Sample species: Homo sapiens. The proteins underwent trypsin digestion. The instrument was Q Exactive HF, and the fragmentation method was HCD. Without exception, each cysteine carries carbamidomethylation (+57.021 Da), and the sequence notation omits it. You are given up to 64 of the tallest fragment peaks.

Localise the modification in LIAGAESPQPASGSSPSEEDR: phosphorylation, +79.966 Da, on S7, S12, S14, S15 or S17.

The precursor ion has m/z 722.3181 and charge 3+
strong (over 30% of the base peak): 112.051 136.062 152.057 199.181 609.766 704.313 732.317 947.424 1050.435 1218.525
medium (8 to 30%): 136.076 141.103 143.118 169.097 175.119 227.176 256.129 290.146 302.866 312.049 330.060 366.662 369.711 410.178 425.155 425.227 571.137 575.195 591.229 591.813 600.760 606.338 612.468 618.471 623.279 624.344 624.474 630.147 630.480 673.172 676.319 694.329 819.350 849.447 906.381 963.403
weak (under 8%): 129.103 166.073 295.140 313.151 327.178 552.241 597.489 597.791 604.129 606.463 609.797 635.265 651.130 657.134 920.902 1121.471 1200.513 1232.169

LIAGAES[Phospho]PQPASGSSPSEEDR, modified at S7. The assignment to S7 agrees with b9 at 947.424, y10 at 1050.435 and y12 at 1218.525, while the assignment to S12 does not. b9 at 947.424, y10 at 1050.435 and y12 at 1218.525 can be matched with the modification on S7, but not with it on S14. S7 accounts for b9 at 947.424, y10 at 1050.435 and y12 at 1218.525, which S15 cannot do.

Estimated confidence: 0.99
Fragment annotation:
175.12 → y1
290.15 → y2
635.27 → y5
732.32 → y6
366.66 → y6 2+
410.18 → y7 2+
906.38 → y8
963.40 → y9
1050.44 → y10
1121.47 → y11
1218.53 → y12
609.77 → y12 2+
227.18 → b2
947.42 → b9
1200.51 → y12-H2O
600.76 → y12-H2O 2+
920.90 → y19-H3PO4 2+
849.45 → b9-H3PO4
199.18 → a2
141.10 → int(PA-CO)
169.10 → int(PA)
256.13 → int(PAS)
313.15 → int(PASG)